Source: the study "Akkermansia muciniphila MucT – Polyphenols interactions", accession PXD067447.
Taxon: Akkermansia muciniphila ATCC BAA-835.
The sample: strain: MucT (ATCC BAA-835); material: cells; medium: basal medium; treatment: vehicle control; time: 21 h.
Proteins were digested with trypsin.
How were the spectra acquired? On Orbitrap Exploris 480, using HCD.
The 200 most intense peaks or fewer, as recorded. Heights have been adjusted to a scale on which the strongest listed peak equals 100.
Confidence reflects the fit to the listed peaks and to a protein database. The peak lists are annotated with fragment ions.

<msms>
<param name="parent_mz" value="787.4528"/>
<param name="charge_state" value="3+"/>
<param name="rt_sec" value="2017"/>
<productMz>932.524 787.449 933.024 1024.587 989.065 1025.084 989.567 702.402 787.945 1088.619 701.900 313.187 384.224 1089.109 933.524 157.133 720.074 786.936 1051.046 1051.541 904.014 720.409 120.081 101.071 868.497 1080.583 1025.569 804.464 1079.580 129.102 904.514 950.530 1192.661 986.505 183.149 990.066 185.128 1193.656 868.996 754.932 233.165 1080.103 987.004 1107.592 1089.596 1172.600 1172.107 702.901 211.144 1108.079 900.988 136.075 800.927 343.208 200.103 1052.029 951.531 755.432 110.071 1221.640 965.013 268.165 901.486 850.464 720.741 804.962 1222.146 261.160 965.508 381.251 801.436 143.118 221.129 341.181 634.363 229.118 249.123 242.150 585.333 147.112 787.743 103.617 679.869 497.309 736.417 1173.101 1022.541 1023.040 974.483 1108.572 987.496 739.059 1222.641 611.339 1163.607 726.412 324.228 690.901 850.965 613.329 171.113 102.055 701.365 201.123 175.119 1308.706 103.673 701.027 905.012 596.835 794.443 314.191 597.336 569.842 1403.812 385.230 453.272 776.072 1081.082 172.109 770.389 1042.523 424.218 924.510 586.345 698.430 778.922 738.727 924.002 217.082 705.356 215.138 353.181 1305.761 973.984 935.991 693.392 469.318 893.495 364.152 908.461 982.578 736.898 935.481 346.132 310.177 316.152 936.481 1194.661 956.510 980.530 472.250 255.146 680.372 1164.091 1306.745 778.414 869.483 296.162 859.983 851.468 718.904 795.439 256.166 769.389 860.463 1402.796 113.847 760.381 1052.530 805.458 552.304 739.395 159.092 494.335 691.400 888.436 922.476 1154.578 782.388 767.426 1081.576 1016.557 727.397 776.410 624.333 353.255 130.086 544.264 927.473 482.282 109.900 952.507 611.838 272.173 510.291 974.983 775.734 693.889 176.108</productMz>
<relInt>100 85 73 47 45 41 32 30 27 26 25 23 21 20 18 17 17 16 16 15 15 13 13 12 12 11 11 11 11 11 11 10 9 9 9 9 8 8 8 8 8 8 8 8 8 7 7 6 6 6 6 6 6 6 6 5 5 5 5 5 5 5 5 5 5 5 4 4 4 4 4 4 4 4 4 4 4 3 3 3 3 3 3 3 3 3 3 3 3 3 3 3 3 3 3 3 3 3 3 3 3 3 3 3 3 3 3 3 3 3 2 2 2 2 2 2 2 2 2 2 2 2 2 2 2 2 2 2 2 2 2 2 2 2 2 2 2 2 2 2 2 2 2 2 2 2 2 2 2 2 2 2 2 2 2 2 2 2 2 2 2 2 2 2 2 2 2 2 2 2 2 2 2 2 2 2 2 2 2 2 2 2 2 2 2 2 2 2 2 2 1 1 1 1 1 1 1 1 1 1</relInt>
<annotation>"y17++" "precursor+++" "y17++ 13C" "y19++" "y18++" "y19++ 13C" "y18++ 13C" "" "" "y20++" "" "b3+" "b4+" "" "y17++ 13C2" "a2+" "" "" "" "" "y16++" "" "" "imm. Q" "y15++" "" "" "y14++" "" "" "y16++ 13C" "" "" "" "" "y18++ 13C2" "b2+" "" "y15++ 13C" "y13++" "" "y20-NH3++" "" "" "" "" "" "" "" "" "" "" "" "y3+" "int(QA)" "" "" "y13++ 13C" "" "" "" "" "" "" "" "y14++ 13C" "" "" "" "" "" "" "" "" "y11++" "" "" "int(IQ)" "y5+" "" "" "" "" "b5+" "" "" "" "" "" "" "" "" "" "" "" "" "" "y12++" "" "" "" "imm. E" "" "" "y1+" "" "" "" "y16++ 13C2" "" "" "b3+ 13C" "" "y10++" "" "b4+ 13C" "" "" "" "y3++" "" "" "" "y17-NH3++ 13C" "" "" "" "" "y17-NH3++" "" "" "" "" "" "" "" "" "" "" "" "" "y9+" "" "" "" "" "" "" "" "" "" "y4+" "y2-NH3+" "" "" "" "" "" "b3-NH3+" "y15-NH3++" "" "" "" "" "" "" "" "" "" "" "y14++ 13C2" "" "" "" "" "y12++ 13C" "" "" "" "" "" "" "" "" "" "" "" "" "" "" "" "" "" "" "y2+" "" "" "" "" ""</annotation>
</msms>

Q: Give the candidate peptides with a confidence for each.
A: AIQALGAQVQIERGNLIIEAPR (99%)
Apparently also in the isolation window: GLPILEGVELNKYK/2 at m/z 786.95, with 147.112: y1+; 171.113: b2+; 268.165: b3+; 310.177: y2+; 381.251: b4+; 494.335: b5+; 794.443: y6+; 950.530: y8+; 1079.580: y9+; 1192.661: y10+; 1402.796: y12+